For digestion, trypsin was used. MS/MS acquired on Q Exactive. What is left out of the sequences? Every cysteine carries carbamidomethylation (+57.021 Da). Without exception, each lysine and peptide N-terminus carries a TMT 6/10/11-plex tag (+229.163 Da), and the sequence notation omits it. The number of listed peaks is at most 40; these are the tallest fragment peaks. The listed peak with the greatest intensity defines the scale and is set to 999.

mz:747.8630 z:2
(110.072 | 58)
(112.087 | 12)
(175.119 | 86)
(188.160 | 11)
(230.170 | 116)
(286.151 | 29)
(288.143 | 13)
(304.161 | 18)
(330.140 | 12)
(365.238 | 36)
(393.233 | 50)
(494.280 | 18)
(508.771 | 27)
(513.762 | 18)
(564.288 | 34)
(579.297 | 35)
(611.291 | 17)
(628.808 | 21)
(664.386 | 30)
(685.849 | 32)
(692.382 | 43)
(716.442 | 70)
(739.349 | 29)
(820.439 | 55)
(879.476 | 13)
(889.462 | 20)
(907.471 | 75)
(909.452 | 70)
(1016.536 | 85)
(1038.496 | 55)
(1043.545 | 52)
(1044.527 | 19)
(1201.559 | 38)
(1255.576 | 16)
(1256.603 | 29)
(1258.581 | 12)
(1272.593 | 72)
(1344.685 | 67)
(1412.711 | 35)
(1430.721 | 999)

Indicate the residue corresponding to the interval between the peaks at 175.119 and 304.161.
The difference is 129.042, which corresponds to glutamate (E), residue mass 129.043.

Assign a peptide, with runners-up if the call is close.
* YEGIQSHM(+15.99)ER (confidence 99%)

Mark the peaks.
| m/z | ion |
|---|---|
| 175.119 | y_1 +R |
| 304.161 | y_2 +E |
| 393.233 | b_1 +Y |
| 579.297 | b_3 +EG |
| 692.382 | b_4 +I |
| 820.439 | b_5 +Q |
| 907.471 | b_6 +S |
| 1044.527 | b_7 +H |
| 286.151 | y_2-H2O |
| 611.291 | y_5-CH4SO |
| 909.452 | y_8-CH4SO |
| 1038.496 | y_9-CH4SO |
| 889.462 | b_6-H2O |
| 513.762 | b_7-H2O^2 |
| 1256.603 | b_9-CH4SO |
| 365.238 | a_1 |
| 494.280 | a_2 |
| 664.386 | a_4 |
| 879.476 | a_6 |
| 1016.536 | a_7 |
| 739.349 | parent-NH3^2 |
| 110.072 | Imm-H |
| 112.087 | Imm-R-NH3 |
| 230.170 | cleaved tag |

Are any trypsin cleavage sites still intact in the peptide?
No missed cleavages.

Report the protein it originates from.
Ribosomal protein L11 methyltransferase (prmA, P0A0P5), residues 279 to 288; the same sequence is also encoded elsewhere (other genes: 1).

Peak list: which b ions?
b1, b3, b4, b5, b6 and b7.